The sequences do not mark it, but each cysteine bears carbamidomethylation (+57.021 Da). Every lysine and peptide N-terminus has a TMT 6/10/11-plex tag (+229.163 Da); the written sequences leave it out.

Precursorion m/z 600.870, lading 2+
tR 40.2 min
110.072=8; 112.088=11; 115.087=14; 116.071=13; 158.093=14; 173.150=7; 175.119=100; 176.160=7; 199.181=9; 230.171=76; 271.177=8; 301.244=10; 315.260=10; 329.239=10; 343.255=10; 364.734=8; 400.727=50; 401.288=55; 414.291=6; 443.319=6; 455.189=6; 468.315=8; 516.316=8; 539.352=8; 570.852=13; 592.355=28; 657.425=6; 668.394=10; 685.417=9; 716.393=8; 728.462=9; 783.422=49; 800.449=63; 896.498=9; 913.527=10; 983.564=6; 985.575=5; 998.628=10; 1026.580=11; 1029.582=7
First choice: VRAEDLLR (0.99)
Modified residues: only the fixed ones; Formula: C49[13C]4H94N15[15N]O15; Theoretical neutral mass: 1199.7189 Da; Intensity explained: 77%; Backbone bonds with an ion: 6 of 7; Precursor neutral mass: 1199.725 Da
Peak assignments: y1 = 175.119, y3 = 401.288, y4 = 516.316, y6 = 716.393, b1 = 329.239, b4 = 685.417, b5 = 800.449, b5²⁺ = 400.727, b6 = 913.527, y1-NH3 = 158.093, y2-NH3 = 271.177, b2-NH3 = 468.315, b3-NH3 = 539.352, b4-NH3 = 668.394, b5-NH3 = 783.422, b6-NH3 = 896.498, a1 = 301.244, a4 = 657.425, prec-NH3²⁺ = 592.355, imm. R-NH3 = 112.088, tag ion = 230.171

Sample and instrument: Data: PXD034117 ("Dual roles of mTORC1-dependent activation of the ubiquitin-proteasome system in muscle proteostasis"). Organism: Mus musculus. Recorded for this sample: material: skeletal muscle. The protein sample was treated with trypsin for digestion. MS instrument: Q Exactive HF.